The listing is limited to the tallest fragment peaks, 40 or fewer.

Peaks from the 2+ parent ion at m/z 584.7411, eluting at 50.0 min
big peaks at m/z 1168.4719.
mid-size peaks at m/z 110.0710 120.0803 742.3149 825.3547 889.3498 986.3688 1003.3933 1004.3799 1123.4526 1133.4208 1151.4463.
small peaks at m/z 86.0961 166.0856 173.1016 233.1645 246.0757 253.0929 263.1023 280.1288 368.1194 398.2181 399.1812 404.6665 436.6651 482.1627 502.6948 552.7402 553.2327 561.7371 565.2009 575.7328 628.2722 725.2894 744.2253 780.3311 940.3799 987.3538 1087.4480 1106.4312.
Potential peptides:
1. FLHDDNM(+15.99)NF	99%
Modifications: oxidation on M7
Formula: C51H69N13O17S
Monoisotopic mass: 1167.4655 Da
Mass error: +1.8 ppm
Backbone bonds with an ion: 5 of 8
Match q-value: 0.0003
Taxon: Homo sapiens
Precursor neutral mass: 1167.468 Da
Order not fixed by the main ion series: F1-H3
What each peak is: imm(L/I) 86.0961 | imm(H) 110.0710 | imm(F) 120.0803 | y1 166.0856 | a2 233.1645 | internal HD 253.0929 | y2-NH3 263.1023 | y2 280.1288 | internal HDD 368.1194 | b3 398.2181 | b7-NH3^2+ 436.6651 | internal HDDN 482.1627 | y8-NH3^2+ 502.6948 | parent-CH4SO^2+ 552.7402 | parent-H2O^2+ 575.7328 | b5 628.2722 | b6-NH3 725.2894 | b6 742.3149 | b7-CH4SO 825.3547 | b7 889.3498 | b8-NH3 986.3688 | b8 1003.3933 | y8-NH3 1004.3799 | parent 1168.4719

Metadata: Organism: Homo sapiens. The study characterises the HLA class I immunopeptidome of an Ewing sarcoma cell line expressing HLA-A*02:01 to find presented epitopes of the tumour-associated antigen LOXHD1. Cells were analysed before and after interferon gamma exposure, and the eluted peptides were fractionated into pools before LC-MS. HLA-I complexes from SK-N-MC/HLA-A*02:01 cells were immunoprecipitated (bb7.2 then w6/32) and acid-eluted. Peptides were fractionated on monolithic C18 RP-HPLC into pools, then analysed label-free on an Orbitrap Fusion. Sample details: run type: fraction series; strain: SK-N-MC expressing HLA-A*02:01; material: cells; health: Ewing sarcoma; treatment: untreated; extract: HLA class I peptides (bb7.2 immunoprecipitation); fraction: 1. The samples were not digested with a protease. For these measurements the instrument was Orbitrap Fusion.